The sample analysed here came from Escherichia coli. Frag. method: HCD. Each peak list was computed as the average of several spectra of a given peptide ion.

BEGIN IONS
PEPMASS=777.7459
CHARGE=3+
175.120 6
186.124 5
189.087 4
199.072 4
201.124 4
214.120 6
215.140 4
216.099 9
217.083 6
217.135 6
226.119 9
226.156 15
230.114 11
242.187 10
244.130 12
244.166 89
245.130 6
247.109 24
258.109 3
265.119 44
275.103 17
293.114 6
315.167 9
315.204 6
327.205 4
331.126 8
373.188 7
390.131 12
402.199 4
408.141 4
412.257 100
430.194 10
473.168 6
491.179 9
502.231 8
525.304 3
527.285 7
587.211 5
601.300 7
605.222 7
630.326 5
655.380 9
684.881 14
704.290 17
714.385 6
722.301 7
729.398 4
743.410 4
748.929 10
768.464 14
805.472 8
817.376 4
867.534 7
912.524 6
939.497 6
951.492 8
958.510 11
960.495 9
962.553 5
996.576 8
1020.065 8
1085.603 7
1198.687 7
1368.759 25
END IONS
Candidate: EYDTNVLKPFQEVLKDPAPK
Assignment confidence: 99%
Mods: none
Chemical formula: C107H167N25O33
Monoisotopic mass: 2330.2158 Da
Bond coverage: 13 of 19
Stretches of unproven order: E1-Y2, T4-V6, P9-Q11, P19-K20
Fragment assignments:
mz,ion
244.166,y2+
315.204,y3+
412.257,y4+
527.285,y5+
655.380,y6+
768.464,y7+
867.534,y8+
996.576,y9+
1368.759,y12+
684.881,y12++
748.929,y13++
805.472,y14++
962.553,y17++
1020.065,y18++
293.114,b2+
408.141,b3+
722.301,b6+
960.495,b16++
226.156,y2-H2O+
275.103,b2-H2O+
390.131,b3-H2O+
491.179,b4-H2O+
605.222,b5-H2O+
704.290,b6-H2O+
817.376,b7-H2O+
951.492,b16-H2O++
265.119,a2+
186.124,internal NV-CO
189.087,internal DT-CO
199.072,internal DT-H2O
214.120,internal NV
216.099,internal TN
217.083,internal DT
217.135,internal PF-CO
230.114,internal QE-CO
242.187,internal LK
244.130,internal KD
245.130,internal PF
258.109,internal QE
315.167,internal TNV
327.205,internal NVL
331.126,internal DTN
373.188,internal PFQ
430.194,internal DTNV
502.231,internal PFQE
601.300,internal PFQEV
714.385,internal PFQEVL